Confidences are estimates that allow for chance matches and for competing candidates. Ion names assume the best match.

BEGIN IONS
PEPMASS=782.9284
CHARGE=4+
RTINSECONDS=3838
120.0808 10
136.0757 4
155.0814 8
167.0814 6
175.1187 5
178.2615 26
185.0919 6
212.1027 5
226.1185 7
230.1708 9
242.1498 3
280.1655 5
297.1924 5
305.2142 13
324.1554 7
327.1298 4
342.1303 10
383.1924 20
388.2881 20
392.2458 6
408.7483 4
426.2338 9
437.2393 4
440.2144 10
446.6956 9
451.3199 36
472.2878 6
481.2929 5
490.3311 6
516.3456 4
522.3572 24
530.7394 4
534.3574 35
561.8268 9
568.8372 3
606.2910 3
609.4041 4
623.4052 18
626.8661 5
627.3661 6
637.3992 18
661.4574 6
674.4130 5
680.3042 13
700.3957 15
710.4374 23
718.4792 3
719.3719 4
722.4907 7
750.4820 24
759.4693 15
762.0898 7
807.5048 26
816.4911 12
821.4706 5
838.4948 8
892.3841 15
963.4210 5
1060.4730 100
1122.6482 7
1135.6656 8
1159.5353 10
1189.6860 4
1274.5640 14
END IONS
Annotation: imm. F at 120.0808, imm. Y at 136.0757, whole tag at 305.2142, int(PPE) at 324.1554, b_5++ at 408.7483, int(PSLQ) at 426.2338, int(PPEI) at 437.2393, y_1 at 451.3199, b_2-H2O at 516.3456, y_2 at 522.3572, b_2 at 534.3574, int(PQGPPE) at 606.2910, y_3 at 623.4052, b_9++ at 626.8661, b_9++ M+1 at 627.3661, y_4 at 710.4374, b_4 at 759.4693, b_5 at 816.4911, y_5-NH3 at 821.4706, y_5 at 838.4948, y_8 at 1135.6656
Peptide candidates:
  K(tmtpro)TPQGPPEIYSDTQFPSLQSTAK(tmtpro) [0.85]
  (tmtpro)-KTPQGPPEIYSDTQFPSLQSTAK(tmtpro) [0.05]
The doubt is over which residue is modified.
Modified residues: a TMTpro tag on K1 and a TMTpro tag on K23 | Formula: C128[13C]14H224N30[15N]4O44 | Matched intensity: 34% | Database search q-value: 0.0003 | Precursor neutral mass: 3127.684 Da

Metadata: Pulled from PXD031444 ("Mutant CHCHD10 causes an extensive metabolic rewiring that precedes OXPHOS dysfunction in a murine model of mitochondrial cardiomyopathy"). Species sampled: Mus musculus. Sample details: material: heart. The protease here was trypsin. Instrument used: Orbitrap Fusion Lumos. Fragmentation used: HCD.